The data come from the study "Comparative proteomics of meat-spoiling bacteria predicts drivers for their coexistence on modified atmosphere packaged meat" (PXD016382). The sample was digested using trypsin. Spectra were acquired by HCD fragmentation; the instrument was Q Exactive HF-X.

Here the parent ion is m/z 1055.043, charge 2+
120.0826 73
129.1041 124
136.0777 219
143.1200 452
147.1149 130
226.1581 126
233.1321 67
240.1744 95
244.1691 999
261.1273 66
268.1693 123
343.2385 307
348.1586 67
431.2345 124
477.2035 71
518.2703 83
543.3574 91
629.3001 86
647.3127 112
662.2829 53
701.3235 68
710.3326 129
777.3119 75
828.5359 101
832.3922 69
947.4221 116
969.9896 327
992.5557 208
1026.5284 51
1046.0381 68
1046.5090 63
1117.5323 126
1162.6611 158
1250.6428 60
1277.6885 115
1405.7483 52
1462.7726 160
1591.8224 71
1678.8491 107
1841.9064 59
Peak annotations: 147.1149 [y1] | 244.1691 [y2] | 343.2385 [y3] | 543.3574 [y5] | 992.5557 [y9] | 1162.6611 [y11] | 1277.6885 [y12] | 1405.7483 [y13] | 1462.7726 [y14] | 1591.8224 [y15] | 1678.8491 [y16] | 1841.9064 [y17] | 969.9896 [y18 2+] | 268.1693 [b2] | 431.2345 [b3] | 518.2703 [b4] | 647.3127 [b5] | 832.3922 [b7] | 947.4221 [b8] | 1117.5323 [b10] | 129.1041 [y1-H2O] | 226.1581 [y2-H2O] | 629.3001 [b5-H2O] | 143.1200 [a1] | 240.1744 [a2] | 1046.0381 [precursor-H2O 2+] | 233.1321 [int(PY-CO)] | 261.1273 [int(PY)] | 348.1586 [int(PYS)] | 477.2035 [int(PYSE)] | 662.2829 [int(PYSEGQ)] | 120.0826 [imm(F)] | 136.0777 [imm(Y)]
Leading candidate: (cam)-LPYSEGQDGISNTFSIVPK
Conf.: 80%
Neutral mass: 2108.071 Da